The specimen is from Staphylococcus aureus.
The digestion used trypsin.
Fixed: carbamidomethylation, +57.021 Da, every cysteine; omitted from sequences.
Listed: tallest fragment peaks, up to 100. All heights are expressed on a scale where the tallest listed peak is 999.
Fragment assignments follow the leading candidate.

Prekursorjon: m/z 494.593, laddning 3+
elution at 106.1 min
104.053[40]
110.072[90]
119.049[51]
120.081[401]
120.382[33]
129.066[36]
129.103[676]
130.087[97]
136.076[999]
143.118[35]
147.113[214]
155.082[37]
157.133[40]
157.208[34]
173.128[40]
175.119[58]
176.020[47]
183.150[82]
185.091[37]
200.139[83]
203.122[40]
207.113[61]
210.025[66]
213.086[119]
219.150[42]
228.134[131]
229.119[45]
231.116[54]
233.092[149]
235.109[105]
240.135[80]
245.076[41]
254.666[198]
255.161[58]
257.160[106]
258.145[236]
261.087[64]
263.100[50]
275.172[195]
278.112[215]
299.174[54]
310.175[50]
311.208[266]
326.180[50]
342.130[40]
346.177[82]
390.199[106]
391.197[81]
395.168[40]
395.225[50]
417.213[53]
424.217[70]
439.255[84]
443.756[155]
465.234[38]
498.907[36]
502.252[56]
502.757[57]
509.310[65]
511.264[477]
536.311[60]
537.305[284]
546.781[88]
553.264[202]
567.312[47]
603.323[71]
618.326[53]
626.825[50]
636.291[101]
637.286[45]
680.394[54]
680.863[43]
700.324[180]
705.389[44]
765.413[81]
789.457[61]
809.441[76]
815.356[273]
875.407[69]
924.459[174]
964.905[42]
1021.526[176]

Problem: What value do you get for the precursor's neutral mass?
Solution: The calculation (m/z − 1.00728) × 3 returns 1480.757 Da.

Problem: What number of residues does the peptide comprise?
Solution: 12 residues long.

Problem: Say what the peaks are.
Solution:
120.08 → F immonium
129.10 → y1-H2O
130.09 → y1-NH3
136.08 → Y immonium
147.11 → y1
257.16 → y2-H2O
258.15 → y2-NH3
275.17 → y2
326.18 → b3-H2O
390.20 → y3
424.22 → b4-NH3
439.26 → internal-PILD
537.31 → b5-NH3
553.26 → y4
700.32 → y5
765.41 → b7-NH3
815.36 → y6

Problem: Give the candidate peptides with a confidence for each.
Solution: QSKPILDFYDQK
Reliability: 99%
Other possibilities: -
Probable co-eluting peptide: YNLAPDELEKYK, charge 3, m/z 494.92; its peaks: b2 278.11, y2 310.18, b3 391.20, y4 567.31, y5 680.39, y6 809.44, y8 1021.53